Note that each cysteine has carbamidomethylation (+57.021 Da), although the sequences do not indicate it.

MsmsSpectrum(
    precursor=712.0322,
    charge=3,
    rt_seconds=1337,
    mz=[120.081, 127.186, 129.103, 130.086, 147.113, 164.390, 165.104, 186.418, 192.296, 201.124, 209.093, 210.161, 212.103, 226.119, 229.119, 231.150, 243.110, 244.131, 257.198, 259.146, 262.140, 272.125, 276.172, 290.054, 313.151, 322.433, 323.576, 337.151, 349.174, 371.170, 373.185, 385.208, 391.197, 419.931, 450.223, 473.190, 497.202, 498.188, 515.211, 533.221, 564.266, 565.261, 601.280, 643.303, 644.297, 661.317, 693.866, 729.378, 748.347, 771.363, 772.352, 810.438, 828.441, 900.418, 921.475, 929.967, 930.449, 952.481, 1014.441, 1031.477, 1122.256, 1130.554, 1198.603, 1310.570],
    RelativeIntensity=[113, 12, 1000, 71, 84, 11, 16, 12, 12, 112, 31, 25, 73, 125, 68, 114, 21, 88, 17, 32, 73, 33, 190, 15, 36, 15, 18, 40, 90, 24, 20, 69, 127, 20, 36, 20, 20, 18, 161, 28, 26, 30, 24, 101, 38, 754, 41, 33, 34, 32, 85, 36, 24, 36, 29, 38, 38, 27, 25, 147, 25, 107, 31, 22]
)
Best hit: FKDLEDKKVNQQPNTSDK
Match probability: 0.99
Alternative assignments: none
Mods: none
Theoretical neutral mass: 2133.0702 Da
Error: +2.1 ppm
Species: Homo sapiens
Annotation: 129.10 y(1)-18; 661.32 y(6); 276.17 b(2); 515.21 internal-PNTSD; 1031.48 y(9); 391.20 b(3); 226.12 internal-QP; 120.08 F immonium; 201.12 internal-DL-28; 1130.55 y(10); 643.30 y(6)-18; 349.17 y(3); 244.13 y(2)-18; 772.35 y(7)-17; 147.11 y(1); 212.10 internal-PN; 262.14 y(2); 130.09 y(1)-17; 229.12 internal-DL; 693.87 y(12)^2+; 644.30 y(6)-17; 929.97 y(16)^2+; 450.22 y(4); 900.42 y(8)-17; 313.15 internal-PNT; 748.35 b(6); 771.36 y(7)-18; 259.15 b(2)-17; 564.27 y(5); 1014.44 y(9)-17; 371.17 internal-NQQ; 243.11 internal-NQ; 373.19 b(3)-18; 473.19 internal-DLED; 257.20 internal-KK

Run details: Material from Homo sapiens was analysed. The proteins underwent trypsin digestion. Fragmentation mode: HCD.